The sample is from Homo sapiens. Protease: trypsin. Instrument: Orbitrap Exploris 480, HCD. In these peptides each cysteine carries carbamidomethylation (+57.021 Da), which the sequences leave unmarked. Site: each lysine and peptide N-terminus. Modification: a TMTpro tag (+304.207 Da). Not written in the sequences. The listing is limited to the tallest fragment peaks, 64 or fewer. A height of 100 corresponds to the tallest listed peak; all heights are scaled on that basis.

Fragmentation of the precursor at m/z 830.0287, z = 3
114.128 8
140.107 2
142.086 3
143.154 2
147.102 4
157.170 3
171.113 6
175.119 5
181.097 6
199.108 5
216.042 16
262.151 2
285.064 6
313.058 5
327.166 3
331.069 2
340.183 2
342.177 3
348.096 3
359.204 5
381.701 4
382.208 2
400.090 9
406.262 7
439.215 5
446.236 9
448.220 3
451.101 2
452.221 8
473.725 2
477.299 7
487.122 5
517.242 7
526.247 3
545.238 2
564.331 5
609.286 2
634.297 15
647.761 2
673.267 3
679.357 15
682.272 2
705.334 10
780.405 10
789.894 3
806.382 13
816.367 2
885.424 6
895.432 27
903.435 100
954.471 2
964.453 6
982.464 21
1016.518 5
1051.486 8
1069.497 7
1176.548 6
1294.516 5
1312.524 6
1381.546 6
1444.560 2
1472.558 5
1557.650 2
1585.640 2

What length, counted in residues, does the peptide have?
It contains 20 residues.

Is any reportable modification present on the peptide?
Yes - phosphorylation on Y9.

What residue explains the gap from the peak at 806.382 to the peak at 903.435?
The spacing of 97.053 matches proline (P), whose residue mass is 97.053.

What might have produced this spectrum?
* TASDTDSSY(+79.97)CIPTAGMSPSR - 98%

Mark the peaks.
[(903.435, "y9"), (895.432, "b6"), (982.464, "b7"), (216.042, "immonium Y(ph)"), (634.297, "y6"), (679.357, "b4"), (806.382, "y8"), (705.334, "y7"), (780.405, "b5"), (446.236, "y4"), (452.221, "y9++"), (1051.486, "b8-H2O"), (477.299, "b2"), (1069.497, "b8"), (406.262, "b1"), (964.453, "b7-H2O"), (885.424, "y9-H2O"), (1176.548, "y11"), (171.113, "internal PT-CO"), (181.097, "internal PT-H2O"), (1312.524, "b9"), (175.119, "y1"), (359.204, "y3"), (313.058, "internal SY(+79.97)-H2O"), (564.331, "b3"), (199.108, "internal PT"), (1016.518, "y10"), (1294.516, "b9-H2O"), (1472.558, "b10"), (342.177, "y3-NH3"), (327.166, "internal PTAG"), (1585.640, "b11"), (545.238, "internal PTAGMS"), (1444.560, "a10"), (1557.650, "a11"), (331.069, "internal SY(+79.97)"), (954.471, "a7"), (262.151, "y2")]

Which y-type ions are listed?
y1, y2, y3, y4, y6, y7, y8, y9, y10 and y11.

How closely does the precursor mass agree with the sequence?
The calculated m/z comes out at 830.0279, for an error of +0.9 ppm.

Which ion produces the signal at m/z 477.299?
Identity of m/z 477.299: b2 - the first 2 residues (TA), charge 1+.